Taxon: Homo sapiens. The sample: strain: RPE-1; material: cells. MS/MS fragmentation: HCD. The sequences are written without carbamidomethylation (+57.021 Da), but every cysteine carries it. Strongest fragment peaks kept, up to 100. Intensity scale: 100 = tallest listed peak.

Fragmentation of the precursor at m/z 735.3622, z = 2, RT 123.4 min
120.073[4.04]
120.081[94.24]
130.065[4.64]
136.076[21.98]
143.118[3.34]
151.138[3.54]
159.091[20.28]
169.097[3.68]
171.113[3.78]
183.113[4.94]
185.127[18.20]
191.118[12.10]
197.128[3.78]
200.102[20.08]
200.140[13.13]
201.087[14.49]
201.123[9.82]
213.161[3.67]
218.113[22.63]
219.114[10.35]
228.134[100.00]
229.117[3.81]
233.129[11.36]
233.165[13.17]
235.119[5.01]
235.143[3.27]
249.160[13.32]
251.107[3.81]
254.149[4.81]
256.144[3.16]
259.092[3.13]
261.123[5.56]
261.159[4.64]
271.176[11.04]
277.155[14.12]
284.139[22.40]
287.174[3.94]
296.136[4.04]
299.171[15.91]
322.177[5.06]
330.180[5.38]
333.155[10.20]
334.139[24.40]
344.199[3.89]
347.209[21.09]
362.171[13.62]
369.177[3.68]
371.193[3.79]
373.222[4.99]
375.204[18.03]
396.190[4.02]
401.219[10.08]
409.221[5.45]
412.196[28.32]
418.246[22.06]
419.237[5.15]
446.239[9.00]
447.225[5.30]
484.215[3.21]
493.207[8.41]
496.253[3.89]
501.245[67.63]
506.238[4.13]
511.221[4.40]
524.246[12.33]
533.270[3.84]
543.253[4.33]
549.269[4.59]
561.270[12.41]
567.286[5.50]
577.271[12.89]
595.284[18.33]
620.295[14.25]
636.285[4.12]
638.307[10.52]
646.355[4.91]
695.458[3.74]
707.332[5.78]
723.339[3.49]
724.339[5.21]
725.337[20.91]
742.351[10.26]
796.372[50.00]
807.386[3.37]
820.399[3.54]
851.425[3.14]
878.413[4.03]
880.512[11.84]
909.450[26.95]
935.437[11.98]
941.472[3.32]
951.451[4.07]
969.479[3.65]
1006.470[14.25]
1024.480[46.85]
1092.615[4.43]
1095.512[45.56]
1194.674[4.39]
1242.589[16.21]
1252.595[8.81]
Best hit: GGLFADIASHPWQA (0.99)
Modifications: none | Chemical formula: C68H96N18O19 | Theoretical neutral mass: 1468.7099 Da | Share of listed intensity explained: 69% | Species: Homo sapiens | Precursor neutral mass: 1468.710 Da | Order not fixed by the main ion series: G1-L3, P11-W12, Q13-A14
Assignments: 120.081 [Imm-F]; 143.118 [int GL-CO]; 159.091 [Imm-W]; 171.113 [int GL]; 185.127 [int IA]; 191.118 [int FA-CO]; 200.102 [y2-H2O]; 200.140 [a3]; 201.087 [y2-NH3]; 201.123 [int DI-CO]; 218.113 [y2]; 219.114 [int FA]; 228.134 [b3]; 229.117 [int DI]; 233.165 [int LF-CO]; 235.119 [int HP]; 256.144 [int PW-CO]; 261.159 [int LF]; 284.139 [int PW]; 296.136 [int ASH]; 334.139 [int FAD]; 347.209 [a4]; 371.193 [int ADIA]; 375.204 [b4]; 409.221 [int IASH]; 412.196 [int PWQ]; 418.246 [a5]; 446.239 [b5]; 447.225 [int LFAD]; 484.215 [y4-NH3]; 501.245 [y4]; 533.270 [a6]; 543.253 [b6-H2O]; 561.270 [b6]; 638.307 [y5]; 707.332 [y6-H2O]; 725.337 [y6]; 796.372 [y7]; 909.450 [y8]; 969.479 [b10]; 1006.470 [y9-H2O]; 1024.480 [y9]; 1095.512 [y10]; 1242.589 [y11]